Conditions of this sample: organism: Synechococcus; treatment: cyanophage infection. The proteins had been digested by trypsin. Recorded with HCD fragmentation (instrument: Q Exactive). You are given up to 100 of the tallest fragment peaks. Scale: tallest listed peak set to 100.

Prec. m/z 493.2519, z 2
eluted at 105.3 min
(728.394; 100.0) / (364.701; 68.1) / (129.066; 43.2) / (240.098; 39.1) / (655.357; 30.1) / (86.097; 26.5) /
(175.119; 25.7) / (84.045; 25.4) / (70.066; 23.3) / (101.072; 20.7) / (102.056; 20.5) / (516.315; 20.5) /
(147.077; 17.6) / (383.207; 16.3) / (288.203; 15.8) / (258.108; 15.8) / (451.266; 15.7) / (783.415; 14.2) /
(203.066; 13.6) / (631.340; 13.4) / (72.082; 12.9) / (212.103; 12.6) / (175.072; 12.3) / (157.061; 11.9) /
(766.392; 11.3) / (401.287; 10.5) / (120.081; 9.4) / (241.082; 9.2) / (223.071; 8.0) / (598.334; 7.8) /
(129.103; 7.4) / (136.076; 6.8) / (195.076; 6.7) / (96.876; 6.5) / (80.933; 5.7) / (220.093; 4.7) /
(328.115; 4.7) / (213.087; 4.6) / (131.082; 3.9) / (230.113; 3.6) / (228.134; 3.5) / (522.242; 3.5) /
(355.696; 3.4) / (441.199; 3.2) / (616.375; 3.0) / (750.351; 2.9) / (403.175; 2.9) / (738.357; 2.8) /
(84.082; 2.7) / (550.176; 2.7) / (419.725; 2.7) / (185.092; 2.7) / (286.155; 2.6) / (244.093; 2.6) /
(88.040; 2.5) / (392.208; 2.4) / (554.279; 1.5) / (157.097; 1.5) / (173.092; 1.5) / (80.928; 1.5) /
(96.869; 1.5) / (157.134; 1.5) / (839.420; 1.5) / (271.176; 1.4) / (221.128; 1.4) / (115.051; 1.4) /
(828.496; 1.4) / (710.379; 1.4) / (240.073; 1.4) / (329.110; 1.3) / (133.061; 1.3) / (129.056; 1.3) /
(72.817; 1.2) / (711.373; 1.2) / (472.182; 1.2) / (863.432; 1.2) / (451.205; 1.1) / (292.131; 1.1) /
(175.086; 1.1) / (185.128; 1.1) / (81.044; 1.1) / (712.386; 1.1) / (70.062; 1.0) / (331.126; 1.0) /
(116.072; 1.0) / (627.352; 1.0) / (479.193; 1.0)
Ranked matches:
- EQPDDLLR (99%)
Precursor error: +1.6 ppm; Observed mass: 984.489 Da
Fragment ions: immonium P 70.066, immonium E-H2O 84.045, immonium L/I 86.097, immonium D 88.040, immonium Q 101.072, a1+ 102.056, y1+ 175.119, int(PD-CO) 185.092, int(PD) 213.087, a2+ 230.113, b2-H2O+ 240.098, b2-NH3+ 241.082, b2+ 258.108, y2-NH3+ 271.176, y2+ 288.203, int(PDD) 328.115, y6-H2O++ 355.696, y6++ 364.701, y3+ 401.287, y7-H2O++ 419.725, int(PDDL) 441.199, y4+ 516.315, int(PDDLL) 554.279, y5+ 631.340, y6-H2O+ 710.379, y6-NH3+ 711.373, y6+ 728.394, y7-NH3+ 839.420